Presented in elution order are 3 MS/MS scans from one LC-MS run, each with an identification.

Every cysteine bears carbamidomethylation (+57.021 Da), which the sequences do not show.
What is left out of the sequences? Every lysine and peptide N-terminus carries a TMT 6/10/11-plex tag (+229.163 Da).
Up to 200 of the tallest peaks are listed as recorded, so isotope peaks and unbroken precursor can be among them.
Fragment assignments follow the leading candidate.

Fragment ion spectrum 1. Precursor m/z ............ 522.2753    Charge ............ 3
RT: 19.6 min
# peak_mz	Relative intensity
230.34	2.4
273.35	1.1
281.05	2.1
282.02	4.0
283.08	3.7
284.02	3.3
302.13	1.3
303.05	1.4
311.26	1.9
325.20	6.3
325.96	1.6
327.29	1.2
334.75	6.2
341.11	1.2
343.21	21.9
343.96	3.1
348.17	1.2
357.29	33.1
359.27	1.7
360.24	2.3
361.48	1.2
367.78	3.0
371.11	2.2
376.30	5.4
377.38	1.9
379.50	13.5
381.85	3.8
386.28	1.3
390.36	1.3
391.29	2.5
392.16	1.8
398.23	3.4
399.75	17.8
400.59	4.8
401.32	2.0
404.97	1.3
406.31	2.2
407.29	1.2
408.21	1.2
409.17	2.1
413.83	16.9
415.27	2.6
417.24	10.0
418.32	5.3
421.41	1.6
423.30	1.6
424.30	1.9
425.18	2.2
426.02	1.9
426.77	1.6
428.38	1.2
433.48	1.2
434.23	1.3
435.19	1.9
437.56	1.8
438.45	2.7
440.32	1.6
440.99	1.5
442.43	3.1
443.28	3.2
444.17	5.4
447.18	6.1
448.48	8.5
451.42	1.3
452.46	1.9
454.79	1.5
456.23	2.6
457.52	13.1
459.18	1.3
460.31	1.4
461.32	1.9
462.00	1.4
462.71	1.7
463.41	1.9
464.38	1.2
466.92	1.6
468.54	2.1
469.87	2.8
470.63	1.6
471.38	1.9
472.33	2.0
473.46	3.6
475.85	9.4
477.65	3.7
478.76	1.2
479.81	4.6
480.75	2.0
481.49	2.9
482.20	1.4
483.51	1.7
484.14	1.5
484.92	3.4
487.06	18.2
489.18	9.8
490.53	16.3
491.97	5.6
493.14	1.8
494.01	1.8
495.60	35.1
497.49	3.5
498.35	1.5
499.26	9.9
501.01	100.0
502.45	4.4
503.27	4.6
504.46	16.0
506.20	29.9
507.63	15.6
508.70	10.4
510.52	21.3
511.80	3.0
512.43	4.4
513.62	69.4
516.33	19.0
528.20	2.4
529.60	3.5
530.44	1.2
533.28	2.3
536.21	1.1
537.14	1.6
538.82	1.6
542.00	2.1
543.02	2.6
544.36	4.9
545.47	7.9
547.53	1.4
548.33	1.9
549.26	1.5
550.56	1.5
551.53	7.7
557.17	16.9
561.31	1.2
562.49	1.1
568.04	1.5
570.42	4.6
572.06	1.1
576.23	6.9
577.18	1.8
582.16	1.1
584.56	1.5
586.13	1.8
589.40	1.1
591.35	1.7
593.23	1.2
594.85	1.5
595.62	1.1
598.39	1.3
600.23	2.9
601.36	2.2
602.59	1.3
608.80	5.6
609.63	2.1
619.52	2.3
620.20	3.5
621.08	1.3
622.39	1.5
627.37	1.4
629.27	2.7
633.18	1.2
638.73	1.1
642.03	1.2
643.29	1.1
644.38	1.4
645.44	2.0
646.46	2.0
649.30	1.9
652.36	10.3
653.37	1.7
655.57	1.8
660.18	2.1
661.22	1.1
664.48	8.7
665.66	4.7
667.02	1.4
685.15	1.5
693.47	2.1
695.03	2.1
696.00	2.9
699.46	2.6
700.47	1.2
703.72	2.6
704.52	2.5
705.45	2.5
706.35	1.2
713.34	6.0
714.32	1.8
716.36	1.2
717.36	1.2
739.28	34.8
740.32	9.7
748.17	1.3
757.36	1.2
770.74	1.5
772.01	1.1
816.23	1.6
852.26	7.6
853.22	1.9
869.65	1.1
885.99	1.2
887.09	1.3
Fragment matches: 495.60 = y8^2+ | 739.28 = y6 | 357.29 = b4^2+ | 516.33 = parent-H2O^3+ | 413.83 = b5^2+ | 457.52 = b6^2+ | 652.36 = y5 or b9^2+ | 489.18 = y4 | 740.32 = y6 M+1 | 576.23 = b3 | 713.34 = b4 | 577.18 = b3 M+1 | 714.32 = b4 M+1
Likeliest peptide: AM[Oxidation]QHISYLNSR (confident, 99%)
Calculated mass: 1563.8031 Da; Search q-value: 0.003; Protein match: Calsyntenin-1 (CLSTN1, O94985); Protein positions: 601-611; Order taken from the database: A1-Q3, L8-R11

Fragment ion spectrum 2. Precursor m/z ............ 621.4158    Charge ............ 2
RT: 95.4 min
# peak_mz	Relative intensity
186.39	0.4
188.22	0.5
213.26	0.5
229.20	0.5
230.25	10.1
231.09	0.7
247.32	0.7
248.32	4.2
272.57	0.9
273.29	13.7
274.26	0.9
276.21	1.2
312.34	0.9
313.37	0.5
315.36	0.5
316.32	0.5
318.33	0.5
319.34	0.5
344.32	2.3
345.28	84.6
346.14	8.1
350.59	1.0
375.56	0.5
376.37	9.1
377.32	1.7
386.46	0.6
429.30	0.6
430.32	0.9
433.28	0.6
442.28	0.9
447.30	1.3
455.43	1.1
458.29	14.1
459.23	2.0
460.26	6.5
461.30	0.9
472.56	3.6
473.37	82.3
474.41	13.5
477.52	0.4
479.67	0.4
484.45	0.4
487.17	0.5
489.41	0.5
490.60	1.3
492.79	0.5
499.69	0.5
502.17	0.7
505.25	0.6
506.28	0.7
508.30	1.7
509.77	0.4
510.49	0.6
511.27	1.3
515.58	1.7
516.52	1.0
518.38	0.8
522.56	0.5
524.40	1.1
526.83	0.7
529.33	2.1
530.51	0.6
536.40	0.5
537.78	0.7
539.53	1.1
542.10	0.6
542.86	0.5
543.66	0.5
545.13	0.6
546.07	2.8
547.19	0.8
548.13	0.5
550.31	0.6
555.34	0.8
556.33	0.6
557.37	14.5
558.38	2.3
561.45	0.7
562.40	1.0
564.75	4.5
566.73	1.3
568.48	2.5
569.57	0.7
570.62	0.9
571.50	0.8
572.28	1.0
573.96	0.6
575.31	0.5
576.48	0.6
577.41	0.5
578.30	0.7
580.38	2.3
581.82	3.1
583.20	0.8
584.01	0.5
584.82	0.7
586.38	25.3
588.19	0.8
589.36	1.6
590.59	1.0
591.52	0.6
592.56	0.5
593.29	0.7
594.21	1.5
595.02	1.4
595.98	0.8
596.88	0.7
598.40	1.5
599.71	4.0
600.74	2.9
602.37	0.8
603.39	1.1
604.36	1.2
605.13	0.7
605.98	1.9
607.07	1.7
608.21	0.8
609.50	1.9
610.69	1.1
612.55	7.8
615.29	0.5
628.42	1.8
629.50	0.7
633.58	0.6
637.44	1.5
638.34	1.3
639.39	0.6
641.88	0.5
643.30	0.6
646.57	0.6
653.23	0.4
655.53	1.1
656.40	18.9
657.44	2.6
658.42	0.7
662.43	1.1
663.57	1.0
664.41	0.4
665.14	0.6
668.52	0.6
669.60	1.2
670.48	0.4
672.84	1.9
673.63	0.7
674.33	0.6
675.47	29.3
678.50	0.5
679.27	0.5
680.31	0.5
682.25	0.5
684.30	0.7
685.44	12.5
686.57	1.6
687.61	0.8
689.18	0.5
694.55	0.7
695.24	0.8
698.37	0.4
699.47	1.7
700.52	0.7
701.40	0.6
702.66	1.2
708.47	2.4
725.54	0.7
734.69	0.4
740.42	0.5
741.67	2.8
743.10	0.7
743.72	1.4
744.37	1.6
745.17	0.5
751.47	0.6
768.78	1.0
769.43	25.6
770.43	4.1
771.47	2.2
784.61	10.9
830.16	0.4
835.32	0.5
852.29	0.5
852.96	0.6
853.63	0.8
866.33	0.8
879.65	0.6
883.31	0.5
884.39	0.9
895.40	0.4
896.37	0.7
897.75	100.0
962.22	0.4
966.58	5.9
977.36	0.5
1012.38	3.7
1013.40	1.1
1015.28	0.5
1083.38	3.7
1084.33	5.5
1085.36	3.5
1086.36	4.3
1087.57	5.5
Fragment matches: 473.37 = y2 | 769.43 = b5 | 586.38 = y3 | 656.40 = b4 | 557.37 = a3 | 474.41 = y2 M+1 | 376.37 = y1 | 612.55 = parent-H2O^2+ | 377.32 = y1 M+1
Likeliest peptide: ELLALPK (fairly confident, 95%)
Calculated mass: 1240.8161 Da; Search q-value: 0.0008; Protein match: Iroquois-class homeodomain protein IRX-4 (IRX4, P78413); Protein positions: 505-511; Order taken from the database: E1-A4

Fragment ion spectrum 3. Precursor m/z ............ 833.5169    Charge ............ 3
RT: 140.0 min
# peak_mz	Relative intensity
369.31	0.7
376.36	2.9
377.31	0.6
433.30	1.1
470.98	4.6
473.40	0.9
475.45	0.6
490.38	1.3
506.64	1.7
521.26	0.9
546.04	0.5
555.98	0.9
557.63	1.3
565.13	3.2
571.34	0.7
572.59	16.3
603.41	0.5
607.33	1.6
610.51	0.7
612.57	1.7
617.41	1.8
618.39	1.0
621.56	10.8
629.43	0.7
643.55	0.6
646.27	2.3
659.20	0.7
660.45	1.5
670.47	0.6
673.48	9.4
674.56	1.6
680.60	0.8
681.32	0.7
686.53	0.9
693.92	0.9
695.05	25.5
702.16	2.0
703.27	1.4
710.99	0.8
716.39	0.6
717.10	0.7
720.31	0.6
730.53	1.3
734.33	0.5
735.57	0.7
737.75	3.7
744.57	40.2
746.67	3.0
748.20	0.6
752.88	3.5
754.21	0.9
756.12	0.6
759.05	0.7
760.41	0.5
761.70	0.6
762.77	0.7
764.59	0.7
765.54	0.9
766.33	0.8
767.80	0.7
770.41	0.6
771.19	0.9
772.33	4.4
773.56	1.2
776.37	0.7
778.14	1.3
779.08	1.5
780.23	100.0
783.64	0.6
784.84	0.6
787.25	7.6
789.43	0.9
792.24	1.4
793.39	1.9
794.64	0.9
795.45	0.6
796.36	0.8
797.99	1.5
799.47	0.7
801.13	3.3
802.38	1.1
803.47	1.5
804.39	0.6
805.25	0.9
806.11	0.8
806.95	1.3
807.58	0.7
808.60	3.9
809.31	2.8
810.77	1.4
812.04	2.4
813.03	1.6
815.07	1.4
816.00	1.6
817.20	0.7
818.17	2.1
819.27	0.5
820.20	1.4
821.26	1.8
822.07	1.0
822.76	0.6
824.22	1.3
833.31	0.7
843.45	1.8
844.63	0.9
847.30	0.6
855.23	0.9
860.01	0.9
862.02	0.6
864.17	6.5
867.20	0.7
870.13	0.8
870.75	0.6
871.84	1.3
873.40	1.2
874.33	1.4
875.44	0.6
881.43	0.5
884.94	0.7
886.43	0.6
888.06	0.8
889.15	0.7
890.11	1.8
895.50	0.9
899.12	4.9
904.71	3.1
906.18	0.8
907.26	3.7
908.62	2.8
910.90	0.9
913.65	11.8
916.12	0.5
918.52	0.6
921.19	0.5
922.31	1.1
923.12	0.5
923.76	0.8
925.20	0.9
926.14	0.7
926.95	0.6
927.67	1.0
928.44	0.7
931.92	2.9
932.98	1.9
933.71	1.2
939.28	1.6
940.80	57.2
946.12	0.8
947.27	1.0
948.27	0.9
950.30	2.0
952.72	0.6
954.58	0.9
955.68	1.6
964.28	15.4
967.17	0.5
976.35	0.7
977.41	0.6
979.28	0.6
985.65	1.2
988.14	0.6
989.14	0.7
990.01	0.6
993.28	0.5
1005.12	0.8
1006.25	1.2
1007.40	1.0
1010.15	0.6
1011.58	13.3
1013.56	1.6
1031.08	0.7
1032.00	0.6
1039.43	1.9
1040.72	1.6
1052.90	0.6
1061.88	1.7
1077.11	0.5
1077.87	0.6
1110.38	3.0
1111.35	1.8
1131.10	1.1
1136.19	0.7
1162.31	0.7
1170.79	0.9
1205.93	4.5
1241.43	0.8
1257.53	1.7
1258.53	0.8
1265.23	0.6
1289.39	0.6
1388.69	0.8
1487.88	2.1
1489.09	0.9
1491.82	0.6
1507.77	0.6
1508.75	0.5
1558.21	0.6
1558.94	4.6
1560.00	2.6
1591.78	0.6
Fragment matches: 780.23 = b11^2+ | 940.80 = y7 | 744.57 = b10^2+ | 695.05 = b9^2+ | 572.59 = y3 | 964.28 = b15^2+ | 1011.58 = y8 | 913.65 = b14^2+ | 621.56 = b8^2+ | 673.48 = y4 | 864.17 = b13^2+ | 470.98 = y7^2+ | 1558.94 = b11 | 565.13 = b7^2+ | 904.71 = b14-H2O^2+ | 376.36 = y1 | 1560.00 = b11 M+1 | 1487.88 = b10 | 674.56 = y4 M+1 | 377.31 = y1 M+1
Likeliest peptide: KGSPVNSLFVAPAVTPVK (confident, 99%)
Calculated mass: 2497.5241 Da; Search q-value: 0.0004; Protein match: Cyclic GMP-AMP phosphodiesterase SMPDL3A (SMPDL3A, Q92484); Protein positions: 306-323; Order taken from the database: K1-S7, P12-A13, P16-V17

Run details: The sample analysed here came from Homo sapiens. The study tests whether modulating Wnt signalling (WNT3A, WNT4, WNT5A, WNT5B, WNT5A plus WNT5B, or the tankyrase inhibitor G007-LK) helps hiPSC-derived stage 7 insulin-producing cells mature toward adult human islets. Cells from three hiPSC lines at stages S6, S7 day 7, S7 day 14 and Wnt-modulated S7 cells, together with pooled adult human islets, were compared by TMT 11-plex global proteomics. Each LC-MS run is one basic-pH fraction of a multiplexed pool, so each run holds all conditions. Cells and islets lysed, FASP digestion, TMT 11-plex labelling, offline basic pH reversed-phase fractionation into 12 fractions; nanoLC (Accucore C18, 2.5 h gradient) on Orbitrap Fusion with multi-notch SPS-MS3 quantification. Sample conditions: run type: fraction series; material: hiPSC-derived pancreatic endocrine cells and adult pancreatic islets (mixed in TMT pool); extract: basic pH reversed-phase peptide fraction. The proteins were cleaved with trypsin. Spectra were recorded on Orbitrap Fusion using CID fragmentation. Fragments were measured at unit resolution, so match them within 0.5 m/z.